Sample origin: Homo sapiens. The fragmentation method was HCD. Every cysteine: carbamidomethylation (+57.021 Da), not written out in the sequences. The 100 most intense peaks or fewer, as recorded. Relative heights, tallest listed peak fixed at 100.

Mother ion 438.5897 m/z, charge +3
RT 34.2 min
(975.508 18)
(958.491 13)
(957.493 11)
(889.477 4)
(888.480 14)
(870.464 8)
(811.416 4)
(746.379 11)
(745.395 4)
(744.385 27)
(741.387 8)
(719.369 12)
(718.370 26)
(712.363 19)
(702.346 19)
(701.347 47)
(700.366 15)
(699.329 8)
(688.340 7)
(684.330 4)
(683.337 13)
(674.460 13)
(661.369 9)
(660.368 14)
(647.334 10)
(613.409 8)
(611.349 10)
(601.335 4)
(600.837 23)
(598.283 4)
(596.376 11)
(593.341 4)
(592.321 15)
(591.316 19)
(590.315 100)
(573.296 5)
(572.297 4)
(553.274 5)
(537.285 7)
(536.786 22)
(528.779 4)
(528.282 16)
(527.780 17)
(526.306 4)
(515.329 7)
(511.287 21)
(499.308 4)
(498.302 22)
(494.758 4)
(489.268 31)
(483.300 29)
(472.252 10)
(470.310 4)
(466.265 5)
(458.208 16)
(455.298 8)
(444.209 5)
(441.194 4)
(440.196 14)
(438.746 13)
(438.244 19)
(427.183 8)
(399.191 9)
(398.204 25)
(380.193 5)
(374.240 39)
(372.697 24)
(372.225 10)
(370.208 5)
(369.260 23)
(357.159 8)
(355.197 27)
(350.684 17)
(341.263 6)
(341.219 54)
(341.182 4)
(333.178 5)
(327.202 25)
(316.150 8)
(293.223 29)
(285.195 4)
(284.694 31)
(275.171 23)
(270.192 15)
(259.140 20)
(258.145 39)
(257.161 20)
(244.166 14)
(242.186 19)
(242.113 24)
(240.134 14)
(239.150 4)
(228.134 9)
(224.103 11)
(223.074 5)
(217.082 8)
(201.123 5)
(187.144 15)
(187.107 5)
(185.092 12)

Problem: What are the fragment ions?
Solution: 590.315 (y5), 701.347 (y6-NH3), 374.240 (y3), 258.145 (y2-NH3), 489.268 (y4), 483.300 (b5), 355.197 (int. PSGL), 718.370 (y6), 242.113 (int. PSG), 275.171 (y2), 600.837 (y11^2), 536.786 (y10^2), 511.287 (b10-H2O^2), 257.161 (y2-H2O), 242.186 (b2), 591.316 (y5 M+1), 702.346 (y6-NH3 M+1), 975.508 (y9), 350.684 (y6-H2O^2), 527.780 (y10-H2O^2), 528.282 (y10-H2O^2 M+1), 592.321 (y5 M+2), 700.366 (y6-H2O), 888.480 (y8), 958.491 (y9-NH3), 185.092 (int. PS), 719.369 (y6 M+1), 957.493 (y9-H2O), 596.376 (b6), 224.103 (int. PSG-H2O), 228.134 (int. VQ), 316.150 (int. TDV), 870.464 (y8-H2O), 455.298 (a5), 217.082 (int. TD), 537.285 (y10^2 M+1), 444.209 (int. QTDV), 370.208 (int. KPSG), 573.296 (y5-NH3), 466.265 (b5-NH3), 601.335 (y11^2 M+1), 528.779 (y10-H2O^2 M+2), 889.477 (y8 M+1), 572.297 (y5-H2O)

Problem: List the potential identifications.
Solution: IKPSGLQTDVQK - 0.99

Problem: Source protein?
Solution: Integrator complex subunit 14 (INTS14, Q96SY0), residues 407 to 418.

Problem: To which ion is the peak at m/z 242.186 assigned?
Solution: Identity of m/z 242.186: b2 - the first 2 residues (IK), charge 1+.